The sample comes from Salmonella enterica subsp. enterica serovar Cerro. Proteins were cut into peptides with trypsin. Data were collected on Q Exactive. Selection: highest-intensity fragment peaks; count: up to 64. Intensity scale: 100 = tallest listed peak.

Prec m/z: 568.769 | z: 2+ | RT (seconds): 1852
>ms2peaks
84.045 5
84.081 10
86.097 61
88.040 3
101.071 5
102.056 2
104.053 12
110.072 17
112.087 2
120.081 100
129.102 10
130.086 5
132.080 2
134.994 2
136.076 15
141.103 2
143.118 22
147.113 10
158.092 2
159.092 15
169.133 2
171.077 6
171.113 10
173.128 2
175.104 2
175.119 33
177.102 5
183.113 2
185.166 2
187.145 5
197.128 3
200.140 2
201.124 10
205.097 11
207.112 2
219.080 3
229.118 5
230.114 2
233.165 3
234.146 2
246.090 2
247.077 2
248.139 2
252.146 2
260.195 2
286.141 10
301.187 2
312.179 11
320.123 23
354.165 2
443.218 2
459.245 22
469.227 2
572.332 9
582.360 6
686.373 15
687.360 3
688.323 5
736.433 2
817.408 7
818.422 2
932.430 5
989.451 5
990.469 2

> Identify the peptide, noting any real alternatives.
1) FGDMNIFHR (confident)

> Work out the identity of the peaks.
86.097 Imm-L/I | 88.040 Imm-D | 104.053 Imm-M | 110.072 Imm-H | 112.087 Imm-R-NH3 | 120.081 Imm-F | 158.092 y1-NH3 | 175.119 y1 | 177.102 a2 | 205.097 b2 | 246.090 int. MN | 312.179 y2 | 320.123 b3 | 459.245 y3 | 572.332 y4 | 686.373 y5 | 817.408 y6 | 932.430 y7 | 989.451 y8

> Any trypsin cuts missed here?
There are none.

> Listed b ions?
b2 and b3.

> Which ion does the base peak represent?
You are looking at Imm-F at m/z 120.081, which corresponds to the immonium ion of phenylalanine.